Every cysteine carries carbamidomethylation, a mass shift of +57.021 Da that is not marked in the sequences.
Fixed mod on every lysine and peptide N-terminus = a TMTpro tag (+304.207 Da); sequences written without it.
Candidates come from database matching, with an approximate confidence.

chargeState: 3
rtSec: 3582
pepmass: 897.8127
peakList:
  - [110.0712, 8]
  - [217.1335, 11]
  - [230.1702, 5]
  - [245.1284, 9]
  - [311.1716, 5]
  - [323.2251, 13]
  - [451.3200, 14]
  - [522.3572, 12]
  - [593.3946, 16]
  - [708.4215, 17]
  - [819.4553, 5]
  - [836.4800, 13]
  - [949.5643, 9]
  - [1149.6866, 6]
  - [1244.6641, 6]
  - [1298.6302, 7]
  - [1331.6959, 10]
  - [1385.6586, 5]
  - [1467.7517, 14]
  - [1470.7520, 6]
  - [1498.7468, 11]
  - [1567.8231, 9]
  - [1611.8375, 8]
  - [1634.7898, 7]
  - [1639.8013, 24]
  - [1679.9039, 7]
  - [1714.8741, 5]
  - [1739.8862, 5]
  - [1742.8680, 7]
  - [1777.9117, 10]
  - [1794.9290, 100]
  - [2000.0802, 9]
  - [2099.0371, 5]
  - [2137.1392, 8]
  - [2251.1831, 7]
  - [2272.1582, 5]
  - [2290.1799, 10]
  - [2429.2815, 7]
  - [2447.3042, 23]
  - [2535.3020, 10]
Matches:
1. PFPVNHGASSEDSLLQDAAK | 90%
Modifications: only the fixed ones
Mass error: +0.1 ppm
Bonds covered: 9 of 19
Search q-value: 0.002
Taxon: Rattus norvegicus
Termini: one end was not made by the enzyme
Residues whose order the peaks leave open: F2-A8, S9-D12, S13-L14
Matched peaks: 451.32 y(1); 522.36 y(2); 593.39 y(3); 708.42 y(4); 836.48 y(5); 949.56 y(6); 1149.69 y(8); 1567.82 y(12); 2290.18 y(19); 1742.87 b(14); 2099.04 b(17); 819.46 y(5)-NH3; 2272.16 y(19)-H2O; 1714.87 a(14); 311.17 internal PVN; 110.07 immonium H

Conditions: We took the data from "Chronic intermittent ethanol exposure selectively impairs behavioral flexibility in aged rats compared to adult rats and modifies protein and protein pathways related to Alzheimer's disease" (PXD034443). The sample is from Rattus norvegicus. Recorded for this sample: material: hippocampus; time: young adult (8 weeks old at start); tmt mix: ethanol gavage and water gavage rats; fraction: 1. The enzyme used for digestion was trypsin. The instrument used was Q Exactive HF.